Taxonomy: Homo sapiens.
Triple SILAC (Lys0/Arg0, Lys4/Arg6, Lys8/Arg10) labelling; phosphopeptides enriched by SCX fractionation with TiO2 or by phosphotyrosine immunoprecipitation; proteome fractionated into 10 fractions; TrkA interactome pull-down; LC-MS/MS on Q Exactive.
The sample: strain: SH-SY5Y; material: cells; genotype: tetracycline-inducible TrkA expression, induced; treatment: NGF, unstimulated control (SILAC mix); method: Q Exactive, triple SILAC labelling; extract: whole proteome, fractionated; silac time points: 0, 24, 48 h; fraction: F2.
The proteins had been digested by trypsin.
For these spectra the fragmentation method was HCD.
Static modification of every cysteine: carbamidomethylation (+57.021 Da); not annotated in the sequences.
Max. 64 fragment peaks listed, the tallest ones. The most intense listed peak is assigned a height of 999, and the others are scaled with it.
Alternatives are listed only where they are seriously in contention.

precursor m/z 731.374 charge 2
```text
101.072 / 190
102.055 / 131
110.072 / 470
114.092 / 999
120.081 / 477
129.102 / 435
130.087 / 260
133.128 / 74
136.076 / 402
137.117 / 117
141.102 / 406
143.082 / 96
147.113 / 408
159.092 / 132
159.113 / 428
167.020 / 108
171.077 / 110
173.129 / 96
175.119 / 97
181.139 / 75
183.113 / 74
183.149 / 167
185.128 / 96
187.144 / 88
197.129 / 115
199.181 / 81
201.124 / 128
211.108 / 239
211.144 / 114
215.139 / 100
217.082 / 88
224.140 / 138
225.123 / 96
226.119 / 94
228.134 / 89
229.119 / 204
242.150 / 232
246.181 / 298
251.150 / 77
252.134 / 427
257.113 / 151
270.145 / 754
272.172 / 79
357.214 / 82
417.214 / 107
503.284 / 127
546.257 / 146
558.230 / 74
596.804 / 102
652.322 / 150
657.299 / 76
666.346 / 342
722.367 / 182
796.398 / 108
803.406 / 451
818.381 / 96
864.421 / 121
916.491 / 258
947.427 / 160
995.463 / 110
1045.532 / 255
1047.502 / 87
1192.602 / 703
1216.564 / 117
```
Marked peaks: y1 +K = 147.113; y2 +V = 246.181; y4 +QE = 503.284; y5 +Y = 666.346; y6 +H = 803.406; y7 +L = 916.491; y8 +E = 1045.532; y9 +F = 1192.602; y9(2+) = 596.804; b2 +[Acetyl]-VQ = 270.145; b3 +F = 417.214; b4 +E = 546.257; b6 +LH = 796.398; b9 +YQE = 1216.564; y1-18 = 129.102; y1-17 = 130.087; y3-18 = 357.214; y10-17(2+) = 652.322; b2-18 = 252.134; a1 = 114.092; a2 = 242.150; precursor-18(2+) = 722.367; internal EV-28 = 201.124; internal EV-18 = 211.108; internal EV = 229.119; internal LH = 251.150; internal HYQE = 558.230; imm Q = 101.072; imm E = 102.055; imm H = 110.072; imm F = 120.081; imm Y = 136.076
Call: [Acetyl]-VQFELHYQEVK
Posterior probability: 99%
Chemical formula: C68H100N16O20
Calculated mass: 1460.7300 Da
Matched intensity: 70%
Protein: Inter-alpha-trypsin inhibitor heavy chain H2 (ITIH2, P19823)
Location: 177-187
Taxon: Homo sapiens
Order not shown by the fragments: V1-Q2, Q8-E9